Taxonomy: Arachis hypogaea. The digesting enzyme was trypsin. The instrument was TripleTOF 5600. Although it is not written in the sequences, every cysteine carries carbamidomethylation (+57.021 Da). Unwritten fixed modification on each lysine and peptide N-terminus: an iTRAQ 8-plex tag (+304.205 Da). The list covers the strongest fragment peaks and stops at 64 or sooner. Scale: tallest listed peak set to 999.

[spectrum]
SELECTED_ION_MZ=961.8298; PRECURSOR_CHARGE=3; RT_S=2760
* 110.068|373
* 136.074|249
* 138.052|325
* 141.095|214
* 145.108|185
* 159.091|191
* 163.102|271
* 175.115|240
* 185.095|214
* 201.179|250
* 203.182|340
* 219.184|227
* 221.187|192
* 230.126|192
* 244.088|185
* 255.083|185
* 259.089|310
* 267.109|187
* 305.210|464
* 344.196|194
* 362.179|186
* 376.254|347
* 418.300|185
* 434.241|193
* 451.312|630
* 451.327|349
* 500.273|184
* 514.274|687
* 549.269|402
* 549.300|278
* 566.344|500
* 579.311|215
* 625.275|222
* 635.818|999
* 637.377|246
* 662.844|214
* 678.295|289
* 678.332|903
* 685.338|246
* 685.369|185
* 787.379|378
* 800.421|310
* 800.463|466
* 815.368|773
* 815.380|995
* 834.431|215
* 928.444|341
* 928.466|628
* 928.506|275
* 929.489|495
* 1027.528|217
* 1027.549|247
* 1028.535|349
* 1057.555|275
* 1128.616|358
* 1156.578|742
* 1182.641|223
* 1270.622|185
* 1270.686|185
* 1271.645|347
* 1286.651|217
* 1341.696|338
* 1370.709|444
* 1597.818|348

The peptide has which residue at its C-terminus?
Lysine, written K.

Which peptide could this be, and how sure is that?
EDEHLVENVLDSAAQEYADK, probability 0.99

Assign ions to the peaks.
imm(Y) (136.074); whole tag (305.210); y1 (451.312); b6 2+ (514.274); y2 (566.344); b8 2+ (635.818); y3 (637.377); b3 (678.332); b9 2+ (685.338); b4 (815.380); b5 (928.466); y5 (929.489); b6 (1027.528); y6 (1057.555); b7 (1156.578); b8 (1270.622); y9 (1286.651); b11 (1597.818)

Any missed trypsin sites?
Missed sites: 0.